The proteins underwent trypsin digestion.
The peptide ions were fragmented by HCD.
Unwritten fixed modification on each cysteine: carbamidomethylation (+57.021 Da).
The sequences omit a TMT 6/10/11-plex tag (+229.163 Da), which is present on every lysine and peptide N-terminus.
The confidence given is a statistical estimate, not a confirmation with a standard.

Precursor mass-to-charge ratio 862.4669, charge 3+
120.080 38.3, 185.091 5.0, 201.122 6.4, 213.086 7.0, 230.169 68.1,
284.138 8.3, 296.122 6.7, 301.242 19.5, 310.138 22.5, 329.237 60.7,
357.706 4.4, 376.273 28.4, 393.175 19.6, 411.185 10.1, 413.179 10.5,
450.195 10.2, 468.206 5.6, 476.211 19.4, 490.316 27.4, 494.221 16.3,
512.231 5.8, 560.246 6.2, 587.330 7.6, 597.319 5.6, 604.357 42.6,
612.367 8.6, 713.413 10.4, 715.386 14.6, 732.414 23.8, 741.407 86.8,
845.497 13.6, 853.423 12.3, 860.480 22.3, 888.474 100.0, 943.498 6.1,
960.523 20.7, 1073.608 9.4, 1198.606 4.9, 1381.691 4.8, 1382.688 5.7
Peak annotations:
888.474	b5
741.407	b4
230.169	whole tag
329.237	b1
604.357	y3
120.080	imm F
376.273	y1
490.316	y2
732.414	y4
310.138	int PPD
860.480	a5
960.523	y6
301.242	a1
715.386	y4-NH3
845.497	y5
413.179	int PWE
713.413	a4
411.185	int PPDT
1073.608	y7
612.367	b3
284.138	int PW
587.330	y3-NH3
213.086	int PD
560.246	int PWEF
943.498	y6-NH3
512.231	int PPDTT
1382.688	b10-H2O iso1
185.091	int PD-CO
1381.691	b10-H2O
Potential peptides:
1) VPWEFPPDTTLLDLQNNK - high
Modifications: only the fixed ones | Molecular formula: C114[13C]8H187N25[15N]2O34 | Calculated monoisotopic mass: 2584.3943 Da | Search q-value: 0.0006 | Stretches of unproven order: P2-W3, P6-L11